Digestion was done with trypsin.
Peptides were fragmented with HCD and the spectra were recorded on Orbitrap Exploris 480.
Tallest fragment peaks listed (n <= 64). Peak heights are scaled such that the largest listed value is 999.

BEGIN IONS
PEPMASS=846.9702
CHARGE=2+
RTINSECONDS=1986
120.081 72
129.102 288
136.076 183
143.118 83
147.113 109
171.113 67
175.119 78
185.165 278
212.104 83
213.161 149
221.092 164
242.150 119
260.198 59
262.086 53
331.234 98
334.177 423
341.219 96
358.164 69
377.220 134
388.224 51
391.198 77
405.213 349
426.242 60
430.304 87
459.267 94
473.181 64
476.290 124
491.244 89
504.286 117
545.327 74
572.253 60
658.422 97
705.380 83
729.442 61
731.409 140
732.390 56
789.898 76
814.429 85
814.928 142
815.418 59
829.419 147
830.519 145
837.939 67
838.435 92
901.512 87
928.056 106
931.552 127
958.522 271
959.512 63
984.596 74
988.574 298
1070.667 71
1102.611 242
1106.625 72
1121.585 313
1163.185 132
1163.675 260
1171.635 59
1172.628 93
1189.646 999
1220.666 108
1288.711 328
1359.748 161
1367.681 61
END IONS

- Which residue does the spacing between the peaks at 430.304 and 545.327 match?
  Observed 115.023, residue mass 115.027, matched to aspartate (D).

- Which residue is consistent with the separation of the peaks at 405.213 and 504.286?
  A difference of 99.073 is observed; it matches valine (V), residue mass 99.068.

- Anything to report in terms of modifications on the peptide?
  Negative.

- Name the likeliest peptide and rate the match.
  YGLAVSNGTTALDVALK [confident, 99%]

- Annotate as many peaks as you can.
    129.102 y1-H2O
  136.076 immonium Y
  143.118 internal GL-CO
  147.113 y1
  171.113 internal GL
  221.092 b2
  242.150 internal GLA
  260.198 y2
  331.234 y3
  334.177 b3
  341.219 internal GLAV
  377.220 a4
  405.213 b4
  430.304 y4
  476.290 a5
  504.286 b5
  545.327 y5
  931.552 y9
  988.574 y10
  1102.611 y11
  1171.635 y12-H2O
  1172.628 y12-NH3
  1189.646 y12
  1288.711 y13
  1359.748 y14

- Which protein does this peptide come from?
  DegT/DnrJ/EryC1/StrS aminotransferase (aspB-like1, Q6M0C0, Methanococcus maripaludis), residues 47 to 63.

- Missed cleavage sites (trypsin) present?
  The peptide contains none.